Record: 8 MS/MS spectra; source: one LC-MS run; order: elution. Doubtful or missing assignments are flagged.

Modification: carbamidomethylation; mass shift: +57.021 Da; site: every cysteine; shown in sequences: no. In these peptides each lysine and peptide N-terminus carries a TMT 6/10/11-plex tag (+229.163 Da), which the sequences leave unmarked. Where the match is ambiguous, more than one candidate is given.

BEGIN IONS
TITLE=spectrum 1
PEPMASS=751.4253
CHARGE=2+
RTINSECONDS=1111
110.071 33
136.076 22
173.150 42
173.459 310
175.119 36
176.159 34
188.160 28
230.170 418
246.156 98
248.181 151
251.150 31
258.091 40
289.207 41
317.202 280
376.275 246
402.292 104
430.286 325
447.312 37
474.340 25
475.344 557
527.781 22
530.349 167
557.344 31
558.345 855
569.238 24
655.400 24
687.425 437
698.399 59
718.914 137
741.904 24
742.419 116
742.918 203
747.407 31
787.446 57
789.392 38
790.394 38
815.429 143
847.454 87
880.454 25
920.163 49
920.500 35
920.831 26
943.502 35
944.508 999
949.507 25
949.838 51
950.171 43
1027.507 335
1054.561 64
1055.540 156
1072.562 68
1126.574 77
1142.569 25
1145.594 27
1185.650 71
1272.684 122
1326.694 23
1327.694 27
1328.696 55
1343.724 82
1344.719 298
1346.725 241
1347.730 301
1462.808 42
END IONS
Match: SIQPCPDVK
Match confidence: very strong, 99%
PTMs: only the fixed ones | Chemical formula: C60[13C]8H114N14[15N]2O19S | Error: -1.0 ppm | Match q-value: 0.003 | Protein: Transitional endoplasmic reticulum ATPase (VCP, P55072) | Precursor neutral mass: 1500.836 Da
Fragment matches:
230.170	cleaved tag
258.091	internal PC
289.207	a(1)
317.202	b(1)
376.275	y(1)
402.292	a(2)
430.286	b(2)
475.344	y(2)
527.781	y(7)-H2O^2
530.349	a(3)
558.345	b(3)
569.238	internal PCPDV
655.400	b(4)
687.425	y(4)
742.419	precursor-H2O^2
742.918	precursor-NH3^2
815.429	b(5)
847.454	y(5)
944.508	y(6)
1027.507	b(7)
1054.561	y(7)-H2O
1055.540	y(7)-NH3
1072.562	y(7)
1126.574	b(8)
1185.650	y(8)

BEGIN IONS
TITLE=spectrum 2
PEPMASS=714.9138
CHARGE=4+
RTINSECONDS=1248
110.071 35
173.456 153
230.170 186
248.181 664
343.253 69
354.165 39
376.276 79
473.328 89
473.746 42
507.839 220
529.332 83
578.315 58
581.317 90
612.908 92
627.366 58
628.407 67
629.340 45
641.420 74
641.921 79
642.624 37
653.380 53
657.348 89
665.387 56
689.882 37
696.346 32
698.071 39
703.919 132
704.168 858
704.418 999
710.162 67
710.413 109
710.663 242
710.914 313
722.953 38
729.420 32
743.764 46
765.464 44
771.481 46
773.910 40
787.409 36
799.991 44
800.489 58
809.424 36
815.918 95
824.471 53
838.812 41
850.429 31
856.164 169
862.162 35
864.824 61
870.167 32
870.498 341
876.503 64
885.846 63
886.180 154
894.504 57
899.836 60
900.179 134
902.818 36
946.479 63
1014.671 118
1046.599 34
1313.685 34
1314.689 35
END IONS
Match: RVPVEESETGPYGPIPSKPK via the M+2 peak
Match confidence: strong, 90%
PTMs: only the fixed ones | Chemical formula: C121[13C]12H215N28[15N]3O37 | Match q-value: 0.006 | Precursor neutral mass: 2855.626 Da (M+2 peak)
Fragment matches:
230.170	cleaved tag
376.276	y(1)
473.328	y(2)
507.839	y(5)^2
578.315	b(8)^2
612.908	y(7)^2
641.420	y(8)^2
641.921	y(8)^2+i
657.348	b(10)^2
710.162	precursor-NH3^4
710.413	precursor-NH3^4+i
710.663	precursor-NH3^4+2i
710.914	precursor-NH3^4+3i
722.953	y(9)^2
771.481	y(10)^2
787.409	b(12)^2
799.991	y(11)^2
800.489	y(11)^2+i
815.918	b(13)^2
1014.671	y(5)
1313.685	b(10)
1314.689	b(10)+i

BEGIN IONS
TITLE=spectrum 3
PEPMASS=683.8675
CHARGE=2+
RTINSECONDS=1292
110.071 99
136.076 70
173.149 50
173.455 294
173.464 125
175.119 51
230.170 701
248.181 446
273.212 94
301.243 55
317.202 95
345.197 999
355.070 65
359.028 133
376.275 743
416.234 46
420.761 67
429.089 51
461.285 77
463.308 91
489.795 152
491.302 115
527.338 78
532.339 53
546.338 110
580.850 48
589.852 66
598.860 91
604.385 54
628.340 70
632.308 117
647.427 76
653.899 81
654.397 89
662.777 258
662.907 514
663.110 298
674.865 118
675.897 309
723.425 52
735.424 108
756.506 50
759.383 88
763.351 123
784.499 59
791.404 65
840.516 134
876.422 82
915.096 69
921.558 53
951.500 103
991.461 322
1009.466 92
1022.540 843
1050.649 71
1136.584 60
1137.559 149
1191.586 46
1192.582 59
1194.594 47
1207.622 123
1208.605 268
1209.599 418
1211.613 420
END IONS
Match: N(deam)ASEMIDK
Match confidence: very strong, 99%
PTMs: deamidation on N1 | Chemical formula: C52[13C]8H101N11[15N]2O20S | Error: -0.8 ppm | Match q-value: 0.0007 | Protein: ATP synthase F(1) complex subunit gamma, mitochondrial (ATP5F1C, P36542) | Precursor neutral mass: 1365.720 Da
Fragment matches:
230.170	cleaved tag
317.202	a(1)
345.197	b(1)
376.275	y(1)
416.234	b(2)
491.302	y(2)
604.385	y(3)
632.308	b(4)
674.865	precursor-H2O^2
735.424	y(4)
763.351	b(5)
951.500	y(6)
991.461	b(7)
1022.540	y(7)

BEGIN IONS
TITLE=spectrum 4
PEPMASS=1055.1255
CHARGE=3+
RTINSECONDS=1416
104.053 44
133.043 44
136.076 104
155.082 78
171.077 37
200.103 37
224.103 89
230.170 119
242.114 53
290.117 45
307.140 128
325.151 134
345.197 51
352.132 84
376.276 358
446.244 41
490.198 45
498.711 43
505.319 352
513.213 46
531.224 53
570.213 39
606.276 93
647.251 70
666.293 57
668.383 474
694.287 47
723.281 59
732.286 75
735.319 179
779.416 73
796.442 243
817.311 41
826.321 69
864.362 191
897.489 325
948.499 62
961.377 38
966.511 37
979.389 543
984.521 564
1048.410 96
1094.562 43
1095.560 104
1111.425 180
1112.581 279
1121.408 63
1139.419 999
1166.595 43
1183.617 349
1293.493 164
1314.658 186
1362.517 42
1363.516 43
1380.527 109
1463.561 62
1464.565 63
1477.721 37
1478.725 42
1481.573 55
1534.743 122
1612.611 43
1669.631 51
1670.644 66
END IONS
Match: DTCEEDCPGSTM(ox)GYMAQSTQYEK via the M+1 peak
Match confidence: very strong, 98%
PTMs: oxidation on M12 | Chemical formula: C123[13C]8H202N30[15N]2O50S4 | Protein: A-kinase anchor protein 4 (AKAP4, Q5JQC9) | Precursor neutral mass: 3162.355 Da (M+1 peak)
Fragment matches:
104.053	immonium M
133.043	immonium C(cam)
136.076	immonium Y
155.082	internal PG
200.103	internal AQ
224.103	internal PGS-H2O
230.170	cleaved tag
242.114	internal PGS
345.197	b(1)
352.132	internal GYM
376.276	y(1)
446.244	b(2)
490.198	internal PGSTM(ox)
505.319	y(2)
606.276	b(3)
668.383	y(3)
735.319	b(4)
779.416	y(4)-NH3
796.442	y(4)
864.362	b(5)
897.489	y(5)
961.377	b(6)-H2O
966.511	y(6)-H2O
979.389	b(6)
984.521	y(6)
1094.562	y(7)-H2O
1095.560	y(7)-NH3
1111.425	a(7)
1112.581	y(7)
1121.408	b(7)-H2O
1139.419	b(7)
1166.595	y(8)-NH3
1183.617	y(8)
1293.493	b(9)
1314.658	y(9)
1362.517	b(10)-H2O
1363.516	b(10)-H2O+i
1380.527	b(10)
1463.561	b(11)-H2O
1464.565	b(11)-H2O+i
1477.721	y(10)
1478.725	y(10)+i
1481.573	b(11)
1534.743	y(11)

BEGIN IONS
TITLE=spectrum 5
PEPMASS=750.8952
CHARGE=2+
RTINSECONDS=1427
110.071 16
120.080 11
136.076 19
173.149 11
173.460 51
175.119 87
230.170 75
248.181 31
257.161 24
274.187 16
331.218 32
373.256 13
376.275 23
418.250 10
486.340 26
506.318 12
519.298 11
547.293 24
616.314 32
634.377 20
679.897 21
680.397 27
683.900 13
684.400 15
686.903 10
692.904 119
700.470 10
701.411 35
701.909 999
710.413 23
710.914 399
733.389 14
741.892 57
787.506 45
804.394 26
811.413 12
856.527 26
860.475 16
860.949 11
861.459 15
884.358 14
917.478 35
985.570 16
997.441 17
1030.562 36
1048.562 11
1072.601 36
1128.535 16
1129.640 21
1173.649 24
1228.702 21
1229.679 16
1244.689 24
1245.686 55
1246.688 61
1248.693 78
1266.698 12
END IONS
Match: TSES(ph)STILVVR
Match confidence: very strong, 98%
PTMs: phosphorylation on S4 | Chemical formula: C58[13C]4H111N15[15N]O24P | Error: -2.7 ppm | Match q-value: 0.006 | Precursor neutral mass: 1499.776 Da
Fragment matches:
175.119	y(1)
230.170	cleaved tag
257.161	y(2)-NH3
274.187	y(2)
331.218	b(1)
373.256	y(3)
418.250	b(2)
486.340	y(4)
519.298	a(3)
547.293	b(3)
616.314	b(4)-H3PO4
700.470	y(6)
701.909	precursor-H3PO4^2
741.892	precursor-H2O^2
787.506	y(7)
804.394	b(6)-H3PO4
856.527	y(8)-H3PO4
884.358	b(6)-H2O
917.478	b(7)-H3PO4
985.570	y(9)-H3PO4
997.441	b(7)-H2O
1030.562	b(8)-H3PO4
1072.601	y(10)-H3PO4
1128.535	b(8)
1129.640	b(9)-H3PO4
1228.702	b(10)-H3PO4

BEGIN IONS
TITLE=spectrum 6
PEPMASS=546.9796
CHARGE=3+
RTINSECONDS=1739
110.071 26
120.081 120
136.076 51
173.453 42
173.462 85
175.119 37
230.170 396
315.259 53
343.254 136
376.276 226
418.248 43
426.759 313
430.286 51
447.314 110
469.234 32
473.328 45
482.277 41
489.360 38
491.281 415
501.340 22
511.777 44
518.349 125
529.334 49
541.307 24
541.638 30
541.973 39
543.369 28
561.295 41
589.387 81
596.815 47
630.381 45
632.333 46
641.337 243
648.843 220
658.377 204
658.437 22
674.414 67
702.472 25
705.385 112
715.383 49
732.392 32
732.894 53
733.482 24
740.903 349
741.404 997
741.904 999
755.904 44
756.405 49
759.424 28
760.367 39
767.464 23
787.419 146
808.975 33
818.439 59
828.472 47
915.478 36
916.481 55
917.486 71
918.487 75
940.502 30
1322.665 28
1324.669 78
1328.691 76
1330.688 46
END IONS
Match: no peptide assigned
Precursor neutral mass: 1637.917 Da

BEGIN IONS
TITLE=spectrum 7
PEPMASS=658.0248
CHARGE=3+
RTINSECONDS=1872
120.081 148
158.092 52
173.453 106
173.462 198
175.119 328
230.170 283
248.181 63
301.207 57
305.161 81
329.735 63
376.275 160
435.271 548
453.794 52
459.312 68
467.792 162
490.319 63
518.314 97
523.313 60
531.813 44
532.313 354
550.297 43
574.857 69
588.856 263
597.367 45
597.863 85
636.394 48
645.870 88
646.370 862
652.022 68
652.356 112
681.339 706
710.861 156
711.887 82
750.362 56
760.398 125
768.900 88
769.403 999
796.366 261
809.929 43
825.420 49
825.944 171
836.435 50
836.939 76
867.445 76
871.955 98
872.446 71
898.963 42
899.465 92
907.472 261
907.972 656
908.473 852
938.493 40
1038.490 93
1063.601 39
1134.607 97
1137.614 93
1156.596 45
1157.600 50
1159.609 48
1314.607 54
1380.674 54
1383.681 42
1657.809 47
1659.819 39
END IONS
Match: AKFEELN(deam)MDLFR
Match confidence: very strong, 99%
PTMs: deamidation on N7 | Chemical formula: C84[13C]8H144N18[15N]2O25S | Error: -0.8 ppm | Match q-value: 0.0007 | Protein: Endoplasmic reticulum chaperone BiP (HSPA5, P11021) | Precursor neutral mass: 1971.053 Da
Fragment matches:
120.081	immonium F
158.092	y(1)-NH3
175.119	y(1)
230.170	cleaved tag
301.207	b(1)
305.161	y(2)-NH3
329.735	b(2)^2
435.271	y(3)
467.792	b(4)^2
523.313	b(5)-H2O^2
532.313	b(5)^2
550.297	y(4)
588.856	b(6)^2
646.370	b(7)^2
652.022	precursor-H2O^3
652.356	precursor-H2O^3+i
681.339	y(5)
711.887	b(8)^2
760.398	b(9)-H2O^2
769.403	b(9)^2
796.366	y(6)
825.944	b(10)^2
836.435	y(11)^2
836.939	y(11)^2+i
1038.490	y(8)
1314.607	y(10)

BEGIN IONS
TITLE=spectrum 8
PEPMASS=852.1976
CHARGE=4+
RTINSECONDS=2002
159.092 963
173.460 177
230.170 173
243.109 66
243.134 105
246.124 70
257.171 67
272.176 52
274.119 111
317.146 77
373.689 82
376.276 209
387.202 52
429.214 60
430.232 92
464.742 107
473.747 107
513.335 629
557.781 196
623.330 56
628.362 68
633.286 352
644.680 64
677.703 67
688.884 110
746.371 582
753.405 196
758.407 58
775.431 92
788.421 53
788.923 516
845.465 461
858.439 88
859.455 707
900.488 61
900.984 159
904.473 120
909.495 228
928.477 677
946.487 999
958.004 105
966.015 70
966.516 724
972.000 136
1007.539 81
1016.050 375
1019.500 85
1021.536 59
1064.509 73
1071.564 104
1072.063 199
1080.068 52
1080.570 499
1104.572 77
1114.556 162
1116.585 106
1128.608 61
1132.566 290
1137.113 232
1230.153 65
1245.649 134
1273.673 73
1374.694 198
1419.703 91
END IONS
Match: CNELLSWLEVNQLAEKDEFDHK via the M+1 peak
Match confidence: very strong, 99%
PTMs: only the fixed ones | Chemical formula: C143[13C]12H241N34[15N]3O46S | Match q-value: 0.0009 | Protein: Heat shock 70 kDa protein 1-like (HSPA1L, P34931) | Precursor neutral mass: 3404.761 Da (M+1 peak)
Fragment matches:
159.092	immonium W
230.170	cleaved tag
243.109	internal NQ
243.134	internal EL
246.124	internal SW-CO
257.171	y(2)^2
274.119	internal SW
376.276	y(1)
387.202	internal LSW
429.214	internal WLE
513.335	y(2)
628.362	y(3)
633.286	b(3)
644.680	y(12)^3
677.703	y(13)^3
688.884	y(7)^2
746.371	b(4)
753.405	y(8)^2
758.407	y(15)^3
775.431	y(4)
788.923	y(9)^2
845.465	y(10)^2
859.455	b(5)
900.488	y(11)-H2O^2
900.984	y(11)-NH3^2
904.473	y(5)
909.495	y(11)^2
928.477	b(6)-H2O
946.487	b(6)
958.004	y(12)-NH3^2
966.516	y(12)^2
1007.539	y(13)-NH3^2
1016.050	y(13)^2
1019.500	y(6)
1071.564	y(14)-H2O^2
1072.063	y(14)-NH3^2
1080.570	y(14)^2
1104.572	a(7)
1114.556	b(7)-H2O
1128.608	y(15)-NH3^2
1132.566	b(7)
1137.113	y(15)^2
1230.153	y(16)^2
1245.649	b(8)
1273.673	y(17)^2
1374.694	b(9)

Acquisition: The sample under study is from Homo sapiens. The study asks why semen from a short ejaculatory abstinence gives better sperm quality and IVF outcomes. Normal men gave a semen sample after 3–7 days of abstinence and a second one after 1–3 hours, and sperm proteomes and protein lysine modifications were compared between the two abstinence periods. Sample conditions: material: sperm from semen; clinical group: normal. Peptides were produced with trypsin as the protease. The measurements used Orbitrap Fusion as the mass spectrometer and HCD for fragmentation.